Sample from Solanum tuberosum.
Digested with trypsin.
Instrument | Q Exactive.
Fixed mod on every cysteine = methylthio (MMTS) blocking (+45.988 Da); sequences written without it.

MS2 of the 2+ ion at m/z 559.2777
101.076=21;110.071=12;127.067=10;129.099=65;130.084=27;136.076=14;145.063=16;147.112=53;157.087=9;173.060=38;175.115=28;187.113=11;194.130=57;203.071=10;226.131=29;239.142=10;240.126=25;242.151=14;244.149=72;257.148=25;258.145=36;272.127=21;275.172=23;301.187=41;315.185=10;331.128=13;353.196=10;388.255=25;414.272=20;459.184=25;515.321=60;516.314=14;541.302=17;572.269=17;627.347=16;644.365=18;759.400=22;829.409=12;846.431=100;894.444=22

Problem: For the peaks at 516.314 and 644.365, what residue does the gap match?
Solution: gap=128.051; residue=glutamine (Q); residue mass=128.059

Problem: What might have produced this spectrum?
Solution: DGVSDQQLQK [almost certain, 99%]

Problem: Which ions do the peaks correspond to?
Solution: a2 = 145.063, y1 = 147.112, y2-NH3 = 258.145, b3 = 272.127, y2 = 275.172, internal SDQ = 331.128, y3 = 388.255, internal SDQQ = 459.184, y4 = 516.314, y5-NH3 = 627.347, y5 = 644.365, y6 = 759.400, y7-NH3 = 829.409, y7 = 846.431

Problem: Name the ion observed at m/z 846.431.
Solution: That peak, m/z 846.431, is y7: the last 7 residues (SDQQLQK), charge 1+.